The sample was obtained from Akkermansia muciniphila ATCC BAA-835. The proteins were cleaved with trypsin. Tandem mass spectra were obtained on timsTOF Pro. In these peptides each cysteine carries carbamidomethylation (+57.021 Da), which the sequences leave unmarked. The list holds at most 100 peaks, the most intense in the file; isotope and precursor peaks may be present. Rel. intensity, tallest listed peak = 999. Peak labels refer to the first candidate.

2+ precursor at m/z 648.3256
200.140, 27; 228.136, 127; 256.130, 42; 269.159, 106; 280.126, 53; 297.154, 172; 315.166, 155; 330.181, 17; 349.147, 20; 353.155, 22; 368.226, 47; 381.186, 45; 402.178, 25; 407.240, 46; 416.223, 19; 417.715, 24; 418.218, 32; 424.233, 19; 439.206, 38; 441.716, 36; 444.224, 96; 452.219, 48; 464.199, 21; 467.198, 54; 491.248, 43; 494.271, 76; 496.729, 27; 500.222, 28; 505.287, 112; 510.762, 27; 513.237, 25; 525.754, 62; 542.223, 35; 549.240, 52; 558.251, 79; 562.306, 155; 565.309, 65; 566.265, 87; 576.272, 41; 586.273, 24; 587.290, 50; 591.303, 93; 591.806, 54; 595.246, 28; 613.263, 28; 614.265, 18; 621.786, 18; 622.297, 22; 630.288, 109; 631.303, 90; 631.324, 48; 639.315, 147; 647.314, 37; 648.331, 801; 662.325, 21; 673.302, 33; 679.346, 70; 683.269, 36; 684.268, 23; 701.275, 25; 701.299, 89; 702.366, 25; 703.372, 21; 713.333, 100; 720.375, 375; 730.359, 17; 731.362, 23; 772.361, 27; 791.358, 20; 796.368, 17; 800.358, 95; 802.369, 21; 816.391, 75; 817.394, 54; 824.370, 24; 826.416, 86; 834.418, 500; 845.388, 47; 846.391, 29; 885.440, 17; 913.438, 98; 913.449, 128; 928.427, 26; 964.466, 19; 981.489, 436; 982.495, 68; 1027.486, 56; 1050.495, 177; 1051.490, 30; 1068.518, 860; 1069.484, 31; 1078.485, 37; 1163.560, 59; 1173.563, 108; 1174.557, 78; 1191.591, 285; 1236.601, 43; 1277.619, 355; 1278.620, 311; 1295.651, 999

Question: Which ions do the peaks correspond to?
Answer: precursor (1295.651) | y10 (1068.518) | y8 (834.418) | y9 (981.489) | y7 (720.375) | y10-H2O (1050.495) | b3-H2O (297.154) | b3 (315.166) | y5 (562.306) | precursor-H2O²⁺ (639.315) | b2 (228.136) | y4 (505.287) | b6-NH3 (630.288) | y2 (269.159) | b4-H2O (444.224) | y11²⁺ (591.303) | y8-H2O (816.391) | y9+i (982.495) | y10-H2O²⁺ (525.754) | b10 (1027.486) | y8-H2O+i (817.394) | y11²⁺+i (591.806) | y6-H2O (631.324) | y3 (368.226) | int GHVL (407.240) | int SGHV (381.186) | y9²⁺ (491.248) | b5 (576.272) | y10-H2O+i (1051.490) | a2 (200.140) | b9 (928.427) | y7-H2O (702.366) | y8²⁺ (417.715) | int ASGH (353.155) | y7-H2O+i (703.372) | int SFN (349.147) | b8 (791.358) | y9-NH3 (964.466)

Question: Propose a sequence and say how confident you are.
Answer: NLSFNASGHVLH (confidence 99%)

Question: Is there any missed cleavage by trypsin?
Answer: No.

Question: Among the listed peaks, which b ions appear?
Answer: b2, b3, b5, b8, b9 and b10.